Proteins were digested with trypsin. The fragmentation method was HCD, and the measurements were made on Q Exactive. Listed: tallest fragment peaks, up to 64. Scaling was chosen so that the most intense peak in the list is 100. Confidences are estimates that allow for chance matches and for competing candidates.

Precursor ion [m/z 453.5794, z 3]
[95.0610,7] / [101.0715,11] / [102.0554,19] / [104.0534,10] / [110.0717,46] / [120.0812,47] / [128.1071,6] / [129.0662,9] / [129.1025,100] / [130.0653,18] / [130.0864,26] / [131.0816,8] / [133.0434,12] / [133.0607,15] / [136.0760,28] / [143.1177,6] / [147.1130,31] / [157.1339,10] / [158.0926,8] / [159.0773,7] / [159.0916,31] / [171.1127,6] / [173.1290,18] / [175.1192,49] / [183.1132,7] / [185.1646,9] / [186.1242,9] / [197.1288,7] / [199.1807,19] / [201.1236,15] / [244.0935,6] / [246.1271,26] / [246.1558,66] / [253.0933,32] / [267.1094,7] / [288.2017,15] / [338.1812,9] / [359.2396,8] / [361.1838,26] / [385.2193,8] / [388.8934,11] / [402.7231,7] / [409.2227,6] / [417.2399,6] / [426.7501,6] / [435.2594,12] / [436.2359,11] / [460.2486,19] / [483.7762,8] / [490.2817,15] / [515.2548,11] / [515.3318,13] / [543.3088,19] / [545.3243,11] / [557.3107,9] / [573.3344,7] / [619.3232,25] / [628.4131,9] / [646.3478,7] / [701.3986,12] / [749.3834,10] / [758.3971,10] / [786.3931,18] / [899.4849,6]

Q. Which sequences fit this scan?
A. C[Carbamidomethyl]LLRN[Deamidated]GALVDAR (90%)

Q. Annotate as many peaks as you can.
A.
246.1558 → y2
175.1192 → y1
246.1271 → a2
361.1838 → y3
460.2486 → y4
543.3088 → b4
786.3931 → b7
701.3986 → y7
133.0434 → a1
758.3971 → a7
158.0926 → y1-NH3
385.2193 → int(LRN[Deamidated])
573.3344 → y5
244.0935 → int(N[Deamidated]GA)
899.4849 → b8

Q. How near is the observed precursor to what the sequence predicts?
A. The error is +2.0 ppm relative to the theoretical m/z of 453.5785.